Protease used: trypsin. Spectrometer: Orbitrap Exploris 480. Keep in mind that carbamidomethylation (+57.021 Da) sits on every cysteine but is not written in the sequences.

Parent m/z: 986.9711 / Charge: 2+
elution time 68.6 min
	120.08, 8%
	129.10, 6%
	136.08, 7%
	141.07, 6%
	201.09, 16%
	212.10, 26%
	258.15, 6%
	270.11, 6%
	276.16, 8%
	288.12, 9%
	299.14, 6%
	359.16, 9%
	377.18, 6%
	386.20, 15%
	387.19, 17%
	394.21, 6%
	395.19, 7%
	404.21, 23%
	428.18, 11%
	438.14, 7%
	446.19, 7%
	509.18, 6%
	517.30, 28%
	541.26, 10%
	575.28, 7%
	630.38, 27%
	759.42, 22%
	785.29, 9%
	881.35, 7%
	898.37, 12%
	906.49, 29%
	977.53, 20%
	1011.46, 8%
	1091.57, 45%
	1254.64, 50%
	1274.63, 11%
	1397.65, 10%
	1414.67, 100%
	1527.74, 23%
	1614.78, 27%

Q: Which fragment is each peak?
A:
- y2+, 276.16
- y3+, 404.21
- y4+, 517.30
- y5+, 630.38
- y6+, 759.42
- y7+, 906.49
- y8+, 977.53
- y9+, 1091.57
- y10+, 1254.64
- y11+, 1414.67
- y12+, 1527.74
- y13+, 1614.78
- b4+, 359.16
- b5+, 446.19
- y1-H2O+, 129.10
- y2-H2O+, 258.15
- y3-H2O+, 386.20
- y3-NH3+, 387.19
- y11-NH3+, 1397.65
- b2-H2O+, 141.07
- b3-H2O+, 212.10
- b5-H2O+, 428.18
- b6-H2O+, 541.26
- internal-AE, 201.09
- internal-AES-H2O, 270.11
- internal-AES, 288.12
- internal-CYN, 438.14
- internal-CYNA, 509.18
- imm. F, 120.08
- imm. Y, 136.08

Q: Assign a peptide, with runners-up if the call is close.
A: GTAESICYNAFELIQEK (confidence 0.99)

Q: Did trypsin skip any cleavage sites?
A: No missed sites.

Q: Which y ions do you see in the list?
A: y2, y3, y4, y5, y6, y7, y8, y9, y10, y11, y12 and y13.

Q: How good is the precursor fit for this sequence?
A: By calculation the m/z is 986.9697, which means an error of +1.4 ppm.

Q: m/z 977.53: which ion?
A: m/z 977.53 is identified as y8+, representing the last 8 residues (AFELIQEK), charge 1+.